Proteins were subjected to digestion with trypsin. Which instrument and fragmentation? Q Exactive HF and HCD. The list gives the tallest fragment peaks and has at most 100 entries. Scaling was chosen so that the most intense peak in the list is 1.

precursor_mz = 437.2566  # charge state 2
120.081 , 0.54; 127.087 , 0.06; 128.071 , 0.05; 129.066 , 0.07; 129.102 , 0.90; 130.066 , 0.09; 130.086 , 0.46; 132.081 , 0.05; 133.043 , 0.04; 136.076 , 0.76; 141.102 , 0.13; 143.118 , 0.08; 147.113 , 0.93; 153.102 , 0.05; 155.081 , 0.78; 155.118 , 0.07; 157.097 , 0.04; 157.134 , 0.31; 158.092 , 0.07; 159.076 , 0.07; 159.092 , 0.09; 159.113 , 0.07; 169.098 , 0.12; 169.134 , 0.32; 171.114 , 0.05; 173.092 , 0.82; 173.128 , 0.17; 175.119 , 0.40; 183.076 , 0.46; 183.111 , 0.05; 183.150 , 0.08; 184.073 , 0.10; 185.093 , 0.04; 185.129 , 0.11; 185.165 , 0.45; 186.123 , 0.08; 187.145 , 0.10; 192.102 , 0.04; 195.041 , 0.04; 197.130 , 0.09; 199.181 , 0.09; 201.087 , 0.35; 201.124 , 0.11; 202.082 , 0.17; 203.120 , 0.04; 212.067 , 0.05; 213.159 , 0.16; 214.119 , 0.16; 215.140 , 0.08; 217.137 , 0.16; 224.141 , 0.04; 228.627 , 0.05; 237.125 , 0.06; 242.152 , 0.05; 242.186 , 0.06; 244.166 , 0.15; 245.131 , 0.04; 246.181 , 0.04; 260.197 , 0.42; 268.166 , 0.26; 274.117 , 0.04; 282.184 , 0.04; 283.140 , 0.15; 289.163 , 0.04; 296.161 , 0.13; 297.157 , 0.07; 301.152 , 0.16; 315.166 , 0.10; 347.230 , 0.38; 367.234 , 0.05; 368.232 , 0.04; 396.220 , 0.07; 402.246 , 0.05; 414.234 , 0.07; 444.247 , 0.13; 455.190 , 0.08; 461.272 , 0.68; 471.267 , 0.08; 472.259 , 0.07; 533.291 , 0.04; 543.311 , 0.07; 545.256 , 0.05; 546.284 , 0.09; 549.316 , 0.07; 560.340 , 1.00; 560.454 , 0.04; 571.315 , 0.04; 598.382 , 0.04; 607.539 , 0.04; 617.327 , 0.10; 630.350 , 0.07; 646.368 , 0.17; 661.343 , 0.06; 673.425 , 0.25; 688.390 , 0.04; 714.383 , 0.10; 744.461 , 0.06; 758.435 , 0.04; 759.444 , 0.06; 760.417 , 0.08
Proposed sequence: EAIVNSLK (secure)
Modifications: none
Molecular formula: C38H68N10O13
Mass error: +2.2 ppm
Cleavages seen: 7 of 7
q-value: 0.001
Observed mass: 872.499 Da
Fragment annotation: 129.102 [y1-H2O]; 130.086 [y1-NH3]; 147.113 [y1]; 173.092 [a2]; 183.076 [b2-H2O]; 201.087 [b2]; 242.186 [y2-H2O]; 260.197 [y2]; 283.140 [int. VNS-H2O]; 296.161 [b3-H2O]; 297.157 [int. NSL-H2O]; 301.152 [int. VNS]; 315.166 [int. NSL]; 347.230 [y3]; 414.234 [int. IVNS]; 444.247 [y4-NH3]; 461.272 [y4]; 543.311 [y5-NH3]; 560.340 [y5]; 673.425 [y6]; 744.461 [y7]